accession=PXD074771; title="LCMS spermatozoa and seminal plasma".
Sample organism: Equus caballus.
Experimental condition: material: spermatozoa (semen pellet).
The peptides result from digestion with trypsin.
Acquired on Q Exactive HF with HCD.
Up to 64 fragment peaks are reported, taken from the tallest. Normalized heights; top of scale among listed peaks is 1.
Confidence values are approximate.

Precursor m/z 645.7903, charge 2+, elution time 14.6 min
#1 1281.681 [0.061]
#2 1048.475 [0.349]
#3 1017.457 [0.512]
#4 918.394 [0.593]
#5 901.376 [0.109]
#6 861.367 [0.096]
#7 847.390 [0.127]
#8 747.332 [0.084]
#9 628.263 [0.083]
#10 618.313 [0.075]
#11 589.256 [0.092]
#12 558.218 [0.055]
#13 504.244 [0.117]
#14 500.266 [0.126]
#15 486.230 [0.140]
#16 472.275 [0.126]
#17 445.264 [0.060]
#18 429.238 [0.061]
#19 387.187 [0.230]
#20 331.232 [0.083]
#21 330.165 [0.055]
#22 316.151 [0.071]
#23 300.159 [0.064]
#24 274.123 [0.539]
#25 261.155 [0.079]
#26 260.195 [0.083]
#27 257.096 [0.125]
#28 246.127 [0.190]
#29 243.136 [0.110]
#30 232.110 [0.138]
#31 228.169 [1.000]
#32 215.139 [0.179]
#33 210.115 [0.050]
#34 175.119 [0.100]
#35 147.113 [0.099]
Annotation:
y1	147.113
y2	261.155
y4	504.244
y6	747.332
y7	861.367
y8	918.394
y9	1017.457
y10(2+)	589.256
b2	274.123
b8	901.376
y4-H2O	486.230
a2	246.127
Rank 1: LC[Carbamidomethyl]VGNNENENK 99%
Modifications: carbamidomethylation on C2
Theoretical neutral mass: 1289.5670 Da
Precursor mass error: -0.7 ppm
Matched intensity: 44%
Cleavages seen: 9 of 10
Species: Equus caballus
Observed mass: 1289.566 Da
Termini: one end was not made by the enzyme